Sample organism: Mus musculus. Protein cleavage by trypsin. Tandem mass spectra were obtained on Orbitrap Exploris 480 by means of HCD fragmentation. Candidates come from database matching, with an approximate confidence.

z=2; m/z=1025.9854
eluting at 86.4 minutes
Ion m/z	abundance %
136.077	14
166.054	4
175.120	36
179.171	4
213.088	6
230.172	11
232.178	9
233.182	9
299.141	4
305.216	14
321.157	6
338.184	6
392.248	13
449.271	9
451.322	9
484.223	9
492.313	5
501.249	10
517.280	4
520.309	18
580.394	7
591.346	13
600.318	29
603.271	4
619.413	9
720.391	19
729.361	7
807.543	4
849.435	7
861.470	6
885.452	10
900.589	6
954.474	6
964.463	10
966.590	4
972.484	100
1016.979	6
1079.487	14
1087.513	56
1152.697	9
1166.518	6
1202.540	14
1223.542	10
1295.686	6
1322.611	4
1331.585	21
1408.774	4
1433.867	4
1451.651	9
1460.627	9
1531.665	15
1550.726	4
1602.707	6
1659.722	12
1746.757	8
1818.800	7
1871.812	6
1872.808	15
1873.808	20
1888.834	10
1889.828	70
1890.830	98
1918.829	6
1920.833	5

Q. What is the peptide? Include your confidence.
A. (tmtpro)-SGAAEEDDSGVEVYYR
Estimated confidence: 99%

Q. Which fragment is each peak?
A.
ion	m/z
imm(Y)	136.077
y1	175.120
tag ion	305.216
y2-NH3	321.157
y2	338.184
b1	392.248
b2	449.271
y3-NH3	484.223
a3	492.313
y3	501.249
b3	520.309
b4	591.346
y4	600.318
b5	720.391
y5	729.361
b6	849.435
y7	885.452
y8-H2O	954.474
b7	964.463
y8	972.484
parent-H2O++	1016.979
b8	1079.487
y9	1087.513
b9	1166.518
y10	1202.540
b10	1223.542
b11	1322.611
y11	1331.585
b12	1451.651
y12	1460.627
y13	1531.665
b13	1550.726
y14	1602.707
y15	1659.722